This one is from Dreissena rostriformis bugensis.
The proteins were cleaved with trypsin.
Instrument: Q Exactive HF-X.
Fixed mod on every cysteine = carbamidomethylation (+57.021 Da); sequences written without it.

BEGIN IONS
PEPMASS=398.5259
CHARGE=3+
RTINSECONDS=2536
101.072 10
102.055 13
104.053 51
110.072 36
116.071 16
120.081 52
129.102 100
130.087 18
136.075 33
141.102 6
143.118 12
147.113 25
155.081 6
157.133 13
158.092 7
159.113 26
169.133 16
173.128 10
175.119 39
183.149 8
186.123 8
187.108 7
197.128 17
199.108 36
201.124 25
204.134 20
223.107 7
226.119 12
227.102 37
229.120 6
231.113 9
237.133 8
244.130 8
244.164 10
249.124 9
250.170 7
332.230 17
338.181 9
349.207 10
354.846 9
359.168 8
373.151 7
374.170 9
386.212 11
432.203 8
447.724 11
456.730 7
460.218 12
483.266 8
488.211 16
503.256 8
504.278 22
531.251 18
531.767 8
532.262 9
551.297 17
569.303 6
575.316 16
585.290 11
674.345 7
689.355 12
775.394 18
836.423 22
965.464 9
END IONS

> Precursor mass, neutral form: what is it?
1192.556 Da, obtained as 3 × (m/z − 1.00728).

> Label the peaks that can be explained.
147.113 is y1 | 204.134 is y2 | 332.230 is y3 | 504.278 is y5 | 575.316 is y6 | 689.355 is y7 | 836.423 is y8 | 965.464 is y9 | 531.767 is y10^2 | 354.846 is y10^3 | 129.102 is y1-H2O | 130.087 is y1-NH3 | 186.123 is y2-H2O | 187.108 is y2-NH3 | 244.130 is y5-NH3^2 | 374.170 is int PEF | 488.211 is int PEFN | 102.055 is E immonium | 104.053 is M immonium | 120.081 is F immonium

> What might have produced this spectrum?
1. MPEFNAGDKGK, probability 0.99